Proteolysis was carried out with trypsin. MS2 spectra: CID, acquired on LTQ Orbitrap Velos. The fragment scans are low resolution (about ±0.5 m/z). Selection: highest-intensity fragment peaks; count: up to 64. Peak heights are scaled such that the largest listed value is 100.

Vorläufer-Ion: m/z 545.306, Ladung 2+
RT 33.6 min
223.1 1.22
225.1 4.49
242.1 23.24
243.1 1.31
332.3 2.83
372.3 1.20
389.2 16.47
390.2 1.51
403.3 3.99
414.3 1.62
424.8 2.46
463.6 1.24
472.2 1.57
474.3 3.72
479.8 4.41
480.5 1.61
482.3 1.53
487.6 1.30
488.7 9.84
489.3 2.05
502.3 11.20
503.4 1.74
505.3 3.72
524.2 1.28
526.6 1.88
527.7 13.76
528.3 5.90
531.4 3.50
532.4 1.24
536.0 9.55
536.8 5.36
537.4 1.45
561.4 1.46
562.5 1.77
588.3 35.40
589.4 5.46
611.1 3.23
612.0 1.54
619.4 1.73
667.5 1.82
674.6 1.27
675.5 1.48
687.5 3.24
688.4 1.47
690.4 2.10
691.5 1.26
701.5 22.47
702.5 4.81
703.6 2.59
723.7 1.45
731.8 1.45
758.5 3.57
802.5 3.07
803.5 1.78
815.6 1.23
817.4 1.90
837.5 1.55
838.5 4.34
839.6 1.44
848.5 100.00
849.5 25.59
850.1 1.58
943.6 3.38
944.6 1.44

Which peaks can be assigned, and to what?
y3 +GQK at 332.3 | y4 +A at 403.3 | y6 +GQ at 588.3 | y7 +L at 701.5 | y8 +F at 848.5 | y8^2 at 424.8 | y9^2 +Q at 488.7 | b2 +IQ at 242.1 | b3 +F at 389.2 | b4 +L at 502.3 | b6 +GQ at 687.5 | b7 +A at 758.5 | b9 +GQ at 943.6 | b2-NH3 at 225.1 | a4 at 474.3 | parent-H2O^2 at 536.0 | b3+i at 390.2 | b4+i at 503.4 | y6+i at 589.4 | b6+i at 688.4 | y7+i at 702.5 | y8+i at 849.5 | b9+i at 944.6

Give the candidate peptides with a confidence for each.
IQFLGQAGQK
Estimated probability: 99%